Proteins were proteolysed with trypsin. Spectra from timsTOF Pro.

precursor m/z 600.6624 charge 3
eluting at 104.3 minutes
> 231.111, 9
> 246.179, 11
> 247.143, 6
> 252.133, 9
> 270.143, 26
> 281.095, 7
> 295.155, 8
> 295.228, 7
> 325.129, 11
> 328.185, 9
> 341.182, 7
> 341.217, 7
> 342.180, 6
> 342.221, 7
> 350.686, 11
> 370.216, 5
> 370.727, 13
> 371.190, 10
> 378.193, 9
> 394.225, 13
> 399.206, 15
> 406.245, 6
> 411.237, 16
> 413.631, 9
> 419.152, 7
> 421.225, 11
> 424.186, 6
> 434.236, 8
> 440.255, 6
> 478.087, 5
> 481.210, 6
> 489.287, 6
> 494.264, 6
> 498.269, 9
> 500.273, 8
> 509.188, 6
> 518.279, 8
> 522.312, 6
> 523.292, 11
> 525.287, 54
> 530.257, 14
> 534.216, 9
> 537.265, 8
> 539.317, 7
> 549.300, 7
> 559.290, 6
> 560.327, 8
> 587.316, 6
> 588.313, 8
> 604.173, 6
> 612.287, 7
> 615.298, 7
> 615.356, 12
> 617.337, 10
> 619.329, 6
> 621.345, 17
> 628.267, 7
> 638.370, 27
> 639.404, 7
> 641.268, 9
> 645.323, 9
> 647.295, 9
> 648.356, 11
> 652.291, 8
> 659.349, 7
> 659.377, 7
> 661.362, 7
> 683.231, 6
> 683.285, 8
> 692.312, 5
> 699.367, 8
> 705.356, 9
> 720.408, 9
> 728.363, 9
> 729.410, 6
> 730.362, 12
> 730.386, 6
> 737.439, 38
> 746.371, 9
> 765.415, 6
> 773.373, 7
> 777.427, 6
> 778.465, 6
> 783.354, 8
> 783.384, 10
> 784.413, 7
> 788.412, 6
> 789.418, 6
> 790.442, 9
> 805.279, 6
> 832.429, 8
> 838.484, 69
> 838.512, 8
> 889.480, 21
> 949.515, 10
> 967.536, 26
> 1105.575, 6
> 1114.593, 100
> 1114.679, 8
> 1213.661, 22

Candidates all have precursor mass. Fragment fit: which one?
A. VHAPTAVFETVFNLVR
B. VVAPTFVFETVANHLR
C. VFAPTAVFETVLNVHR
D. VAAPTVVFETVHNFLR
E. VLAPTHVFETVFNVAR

Candidate C.

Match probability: 0.99
Peaks accounted for:
525.287,y4
638.370,y5
737.439,y6
838.484,y7
967.536,y8
1114.593,y9
1213.661,y10
777.427,y14++
247.143,b2
587.316,b6
621.345,y5-NH3
720.408,y6-NH3
411.237,y7-NH3++
949.515,y8-H2O
498.269,b5-H2O
252.133,internal APT-H2O
270.143,internal APT
341.182,internal APTA
645.323,internal PTAVFE